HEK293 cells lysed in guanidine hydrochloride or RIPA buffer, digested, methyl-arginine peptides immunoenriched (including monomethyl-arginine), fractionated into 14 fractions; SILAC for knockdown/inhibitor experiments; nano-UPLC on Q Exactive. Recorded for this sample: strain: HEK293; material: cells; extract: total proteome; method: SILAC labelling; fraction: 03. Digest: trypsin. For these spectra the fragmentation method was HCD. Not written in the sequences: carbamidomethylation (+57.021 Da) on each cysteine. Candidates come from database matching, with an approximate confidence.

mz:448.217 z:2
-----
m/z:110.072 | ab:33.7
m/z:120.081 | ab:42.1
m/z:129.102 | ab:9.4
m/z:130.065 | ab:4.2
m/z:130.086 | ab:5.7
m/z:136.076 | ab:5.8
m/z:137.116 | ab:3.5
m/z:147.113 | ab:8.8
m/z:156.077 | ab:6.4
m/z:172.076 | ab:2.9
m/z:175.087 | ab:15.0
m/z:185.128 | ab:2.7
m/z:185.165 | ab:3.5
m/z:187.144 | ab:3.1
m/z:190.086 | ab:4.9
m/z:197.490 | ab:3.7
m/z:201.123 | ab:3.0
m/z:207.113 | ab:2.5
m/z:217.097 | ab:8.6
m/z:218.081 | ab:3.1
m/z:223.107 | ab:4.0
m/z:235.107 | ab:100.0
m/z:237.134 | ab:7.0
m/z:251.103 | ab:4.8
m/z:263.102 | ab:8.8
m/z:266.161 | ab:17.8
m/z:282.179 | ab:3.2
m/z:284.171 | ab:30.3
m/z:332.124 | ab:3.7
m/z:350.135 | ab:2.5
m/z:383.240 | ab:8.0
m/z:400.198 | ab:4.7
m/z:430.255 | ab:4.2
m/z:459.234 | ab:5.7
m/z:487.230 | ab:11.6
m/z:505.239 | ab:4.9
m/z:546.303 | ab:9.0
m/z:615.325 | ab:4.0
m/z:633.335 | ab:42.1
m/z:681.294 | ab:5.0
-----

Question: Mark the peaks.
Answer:
ion	m/z
y1	147.113
y2	284.171
y3	383.240
y4	546.303
y5	633.335
b2	263.102
b3	350.135
y1-H2O	129.102
y1-NH3	130.086
y2-H2O	266.161
y5-H2O	615.325
b3-H2O	332.124
a2	235.107
internal SY-CO	223.107
internal VH	237.134
internal SY	251.103
internal YVH	400.198
internal SYVH	487.230
imm H	110.072
imm F	120.081
imm Y	136.076

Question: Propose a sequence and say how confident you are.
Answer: DFSYVHK
ID confidence: 99%
Not ruled out: none close